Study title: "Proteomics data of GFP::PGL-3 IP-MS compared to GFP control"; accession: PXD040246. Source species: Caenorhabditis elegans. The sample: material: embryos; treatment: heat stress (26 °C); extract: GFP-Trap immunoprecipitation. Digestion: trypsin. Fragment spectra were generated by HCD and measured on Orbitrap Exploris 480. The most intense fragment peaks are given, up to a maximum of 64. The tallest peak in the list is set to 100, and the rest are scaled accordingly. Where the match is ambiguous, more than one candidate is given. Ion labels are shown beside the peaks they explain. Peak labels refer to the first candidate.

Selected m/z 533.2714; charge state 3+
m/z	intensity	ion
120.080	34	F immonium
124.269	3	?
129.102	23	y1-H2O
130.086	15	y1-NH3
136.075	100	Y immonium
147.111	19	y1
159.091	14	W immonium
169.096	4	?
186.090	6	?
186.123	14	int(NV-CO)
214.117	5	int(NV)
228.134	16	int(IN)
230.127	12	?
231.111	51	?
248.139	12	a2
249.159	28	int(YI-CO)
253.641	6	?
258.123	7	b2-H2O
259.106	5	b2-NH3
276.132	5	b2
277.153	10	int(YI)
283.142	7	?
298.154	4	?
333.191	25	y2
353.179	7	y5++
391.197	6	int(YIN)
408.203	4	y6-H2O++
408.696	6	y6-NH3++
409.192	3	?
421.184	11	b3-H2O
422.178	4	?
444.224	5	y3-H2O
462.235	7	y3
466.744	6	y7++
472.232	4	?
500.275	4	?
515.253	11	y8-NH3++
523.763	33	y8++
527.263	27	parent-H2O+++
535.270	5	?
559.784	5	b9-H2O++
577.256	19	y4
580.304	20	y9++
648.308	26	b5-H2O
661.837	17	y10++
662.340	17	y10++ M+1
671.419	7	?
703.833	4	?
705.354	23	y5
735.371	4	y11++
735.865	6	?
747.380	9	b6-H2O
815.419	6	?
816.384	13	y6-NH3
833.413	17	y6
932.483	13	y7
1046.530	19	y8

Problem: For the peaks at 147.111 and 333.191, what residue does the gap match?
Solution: Peak-to-peak difference 186.080; matches tryptophan (W), residue mass 186.079.

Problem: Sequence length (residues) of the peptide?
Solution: It has 12 residues.

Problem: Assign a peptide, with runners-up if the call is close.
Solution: QFYINVQKDEWK - confident